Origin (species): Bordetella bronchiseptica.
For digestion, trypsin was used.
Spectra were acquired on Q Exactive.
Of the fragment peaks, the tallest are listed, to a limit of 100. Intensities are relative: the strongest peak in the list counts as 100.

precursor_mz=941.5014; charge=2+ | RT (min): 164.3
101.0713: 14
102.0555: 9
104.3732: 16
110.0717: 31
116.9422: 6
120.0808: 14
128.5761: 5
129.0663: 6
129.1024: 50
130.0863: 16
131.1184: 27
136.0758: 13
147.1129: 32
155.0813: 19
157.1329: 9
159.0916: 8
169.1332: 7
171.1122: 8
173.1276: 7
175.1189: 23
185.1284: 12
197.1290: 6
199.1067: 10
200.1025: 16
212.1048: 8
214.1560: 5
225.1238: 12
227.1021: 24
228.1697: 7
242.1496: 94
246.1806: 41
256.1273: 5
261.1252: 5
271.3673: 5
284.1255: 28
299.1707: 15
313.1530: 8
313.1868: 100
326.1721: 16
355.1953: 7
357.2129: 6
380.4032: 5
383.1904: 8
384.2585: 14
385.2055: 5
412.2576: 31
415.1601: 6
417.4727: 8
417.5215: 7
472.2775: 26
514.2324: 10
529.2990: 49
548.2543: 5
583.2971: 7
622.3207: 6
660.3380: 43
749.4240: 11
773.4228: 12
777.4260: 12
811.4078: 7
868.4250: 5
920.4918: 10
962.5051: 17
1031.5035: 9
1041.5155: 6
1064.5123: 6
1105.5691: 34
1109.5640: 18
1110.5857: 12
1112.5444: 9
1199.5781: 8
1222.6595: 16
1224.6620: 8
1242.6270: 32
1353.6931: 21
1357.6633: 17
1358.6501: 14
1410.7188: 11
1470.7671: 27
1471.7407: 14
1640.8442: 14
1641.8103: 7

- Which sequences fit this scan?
  1. IQAVLDHGQFIMGPEVK [99%]

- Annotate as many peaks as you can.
  * 313.1868 = b3
* 242.1496 = b2
* 129.1024 = y1-18
* 529.2990 = y5
* 660.3380 = y6
* 246.1806 = y2
* 1105.5691 = y10
* 147.1129 = y1
* 1242.6270 = y11
* 412.2576 = b4
* 110.0717 = imm. H
* 284.1255 = int. GPE
* 472.2775 = y4
* 227.1021 = int. PE
* 1353.6931 = b12
* 155.0813 = int. GP
* 1109.5640 = b10
* 962.5051 = b9
* 1357.6633 = y12
* 1222.6595 = b11
* 130.0863 = y1-17
* 326.1721 = int. PEV
* 200.1025 = int. QA
* 299.1707 = int. QAV
* 120.0808 = imm. F
* 101.0713 = imm. Q
* 384.2585 = a4
* 1640.8442 = y15
* 225.1238 = b2-17
* 773.4228 = y7
* 777.4260 = b7
* 1410.7188 = b13
* 199.1067 = int. PE-28
* 920.4918 = y8
* 102.0555 = imm. E
* 171.1122 = int. AV
* 383.1904 = int. GPEV
* 228.1697 = y2-18
* 357.2129 = y3-18
* 214.1560 = a2

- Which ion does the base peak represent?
  At m/z 313.1868: b3, corresponding to the first 3 residues (IQA), charge 1+.

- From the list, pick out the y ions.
  y1, y2, y4, y5, y6, y7, y8, y10, y11, y12 and y15.

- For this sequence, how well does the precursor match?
  Since the calculated m/z is 941.4982, the error works out to +3.4 ppm.